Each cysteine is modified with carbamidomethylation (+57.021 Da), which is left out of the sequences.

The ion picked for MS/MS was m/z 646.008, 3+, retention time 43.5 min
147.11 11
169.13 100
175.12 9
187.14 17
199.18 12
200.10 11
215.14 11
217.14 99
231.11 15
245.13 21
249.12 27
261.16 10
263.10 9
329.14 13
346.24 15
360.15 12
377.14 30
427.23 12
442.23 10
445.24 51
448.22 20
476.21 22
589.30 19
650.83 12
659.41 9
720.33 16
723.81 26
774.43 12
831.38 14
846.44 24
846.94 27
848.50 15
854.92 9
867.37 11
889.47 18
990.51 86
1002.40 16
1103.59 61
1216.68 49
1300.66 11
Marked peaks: {"147.11": "y1", "187.14": "internal IT-CO", "215.14": "internal IT", "217.14": "a2", "245.13": "b2", "263.10": "internal FD", "329.14": "internal DNV", "346.24": "y3", "377.14": "internal FDN", "442.23": "internal DNVL", "476.21": "internal FDNV", "659.41": "y6", "720.33": "b6", "774.43": "y7", "846.44": "y15 2+", "846.94": "y15 2+ isotope", "889.47": "y8", "990.51": "y9", "1103.59": "y10", "1216.68": "y11"}
Sequences that fit:
1) IMFDNVLITDDEAIAKK - firm
PTMs: none
Monoisotopic mass: 1935.0023 Da
Matched intensity: 58%
Backbone bonds with an ion: 9 of 16
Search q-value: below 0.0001
Taxon: Nezara viridula
Measured neutral mass: 1935.002 Da

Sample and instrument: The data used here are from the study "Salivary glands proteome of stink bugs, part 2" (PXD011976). Origin (species): Nezara viridula. Experimental condition: material: salivary glands; sex and stage: mature female; extract: soluble protein extract, trypsin digest. Enzymatic digestion was performed using trypsin. These spectra were measured on Q Exactive Plus.